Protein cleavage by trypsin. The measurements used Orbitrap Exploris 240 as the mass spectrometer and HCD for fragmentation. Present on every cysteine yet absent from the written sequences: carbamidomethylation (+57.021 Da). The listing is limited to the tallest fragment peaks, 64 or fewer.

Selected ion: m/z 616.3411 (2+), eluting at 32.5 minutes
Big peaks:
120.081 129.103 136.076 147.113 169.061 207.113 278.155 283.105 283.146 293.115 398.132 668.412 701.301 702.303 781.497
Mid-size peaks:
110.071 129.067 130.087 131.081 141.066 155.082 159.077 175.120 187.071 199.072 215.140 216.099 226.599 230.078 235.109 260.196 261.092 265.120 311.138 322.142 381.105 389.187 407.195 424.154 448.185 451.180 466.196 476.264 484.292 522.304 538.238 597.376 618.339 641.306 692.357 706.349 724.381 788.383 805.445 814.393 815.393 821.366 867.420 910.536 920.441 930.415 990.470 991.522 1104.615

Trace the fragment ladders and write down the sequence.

The neutral mass of the precursor (m/z 616.3411, 2+) is 1230.668 Da.

y series, C-terminal end first, starting from the mass of water plus a proton (19.018):
y1 147.113: +128.095 = K
y2 260.196: +113.083 = L/I
y4 484.292: +224.096 = possibly H + S
y5 597.376: +113.084 = L/I
y6 668.412: +71.036 = A
y7 781.497: +113.085 = L/I
y8 910.536: +129.039 = E
The last y ion falls 321.14 short of MH+, which corresponds to unidentified residues

Take a proton (1.007) as the start and read the b series from the N-terminus:
b2 159.077: +158.070 = possibly A + S, or G + T
b3 322.142: +163.065 = Y
b4 451.180: +129.038 = E

So far the sequence reads [158.070]YELAL[224.096]LK, with masses in place of the unread parts. I and L are not distinguished.

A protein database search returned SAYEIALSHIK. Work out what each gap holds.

The gap of 158.070 is SA, calculated 158.069.
The gap of 224.096 is SH, calculated 224.091.
Its calculated mass is 1230.661 Da, and the precursor gives 1230.668.

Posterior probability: 0.99
What each peak is: Imm-H at 110.071; y1-H2O at 129.103; y1-NH3 at 130.087; a2 at 131.081; Imm-Y at 136.076; b2-H2O at 141.066; y1 at 147.113; b2 at 159.077; y2 at 260.196; b3 at 322.142; b4 at 451.180; y4 at 484.292; y5 at 597.376; y6 at 668.412; y7 at 781.497; y8 at 910.536